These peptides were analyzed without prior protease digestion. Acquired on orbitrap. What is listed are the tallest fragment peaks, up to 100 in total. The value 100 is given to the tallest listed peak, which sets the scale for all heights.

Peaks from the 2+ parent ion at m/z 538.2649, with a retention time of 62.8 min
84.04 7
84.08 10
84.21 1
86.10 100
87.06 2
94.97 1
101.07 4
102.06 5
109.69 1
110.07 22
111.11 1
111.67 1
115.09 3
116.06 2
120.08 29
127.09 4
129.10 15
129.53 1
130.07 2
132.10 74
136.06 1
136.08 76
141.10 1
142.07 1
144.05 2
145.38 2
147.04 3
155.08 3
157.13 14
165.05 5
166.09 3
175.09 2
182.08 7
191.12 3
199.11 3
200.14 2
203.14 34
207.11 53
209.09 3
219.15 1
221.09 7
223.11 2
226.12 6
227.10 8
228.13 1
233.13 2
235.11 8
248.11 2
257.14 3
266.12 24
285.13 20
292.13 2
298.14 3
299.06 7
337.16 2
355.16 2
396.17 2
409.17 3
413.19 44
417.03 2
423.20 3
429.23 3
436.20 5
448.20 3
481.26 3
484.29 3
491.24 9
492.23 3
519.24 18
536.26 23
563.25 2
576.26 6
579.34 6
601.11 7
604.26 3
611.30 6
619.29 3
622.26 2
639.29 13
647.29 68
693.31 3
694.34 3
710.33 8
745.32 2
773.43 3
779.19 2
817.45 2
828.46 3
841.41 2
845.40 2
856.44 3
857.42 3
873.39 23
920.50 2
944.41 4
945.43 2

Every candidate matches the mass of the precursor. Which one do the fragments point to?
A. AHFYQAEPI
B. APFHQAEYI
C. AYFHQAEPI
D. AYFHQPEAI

It is D, AYFHQPEAI.

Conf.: 0.99
Peak assignments: 84.04 is E-H2O immonium | 86.10 is L/I immonium | 101.07 is Q immonium | 102.06 is E immonium | 110.07 is H immonium | 120.08 is F immonium | 132.10 is y1 | 136.08 is Y immonium | 199.11 is internal-PE-CO | 203.14 is y2 | 207.11 is a2 | 209.09 is internal-PE-H2O | 226.12 is internal-QP | 227.10 is internal-PE | 235.11 is b2 | 257.14 is internal-FH-CO | 266.12 is internal-HQ | 285.13 is internal-FH | 298.14 is internal-PEA | 355.16 is internal-QPE | 413.19 is internal-FHQ | 429.23 is y4 | 448.20 is internal-YFH | 491.24 is a4 | 519.24 is b4 | 576.26 is internal-YFHQ | 619.29 is a5 | 647.29 is b5 | 694.34 is y6 | 841.41 is y7 | 873.39 is b7 | 944.41 is b8